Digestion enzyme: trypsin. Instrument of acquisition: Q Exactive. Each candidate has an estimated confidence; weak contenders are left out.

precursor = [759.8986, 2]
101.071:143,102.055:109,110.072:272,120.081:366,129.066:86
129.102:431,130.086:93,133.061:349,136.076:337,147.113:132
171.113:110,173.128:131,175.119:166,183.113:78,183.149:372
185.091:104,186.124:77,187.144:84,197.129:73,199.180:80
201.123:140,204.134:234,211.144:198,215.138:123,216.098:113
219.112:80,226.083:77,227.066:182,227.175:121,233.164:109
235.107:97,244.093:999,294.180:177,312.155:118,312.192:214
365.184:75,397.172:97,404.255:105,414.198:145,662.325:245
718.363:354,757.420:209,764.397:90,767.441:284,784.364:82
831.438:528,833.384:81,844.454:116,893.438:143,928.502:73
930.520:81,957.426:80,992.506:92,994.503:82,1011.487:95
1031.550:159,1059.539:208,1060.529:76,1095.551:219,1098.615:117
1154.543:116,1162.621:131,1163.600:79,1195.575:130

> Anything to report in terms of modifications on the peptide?
Yes. Modification(s): oxidation on M9.

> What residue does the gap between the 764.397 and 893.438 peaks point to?
The residue matching the gap of 129.041 is glutamate (E), residue mass 129.043.

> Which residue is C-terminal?
Lysine (K).

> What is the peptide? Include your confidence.
DQIGLVENM[Oxidation]VTVGK
Reliability: very strong, 99%

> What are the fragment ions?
[(101.071, "immonium Q"), (102.055, "immonium E"), (129.102, "y1-18"), (130.086, "y1-17"), (147.113, "y1"), (186.124, "y2-18"), (204.134, "y2"), (216.098, "a2"), (226.083, "b2-18"), (227.066, "b2-17"), (244.093, "b2"), (397.172, "b4-17"), (404.255, "y4"), (414.198, "b4"), (764.397, "y7"), (893.438, "y8"), (992.506, "y9"), (1098.615, "y11-64"), (1162.621, "y11")]

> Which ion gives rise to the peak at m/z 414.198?
For m/z 414.198, the assignment is b4: the first 4 residues (DQIG), charge 1+.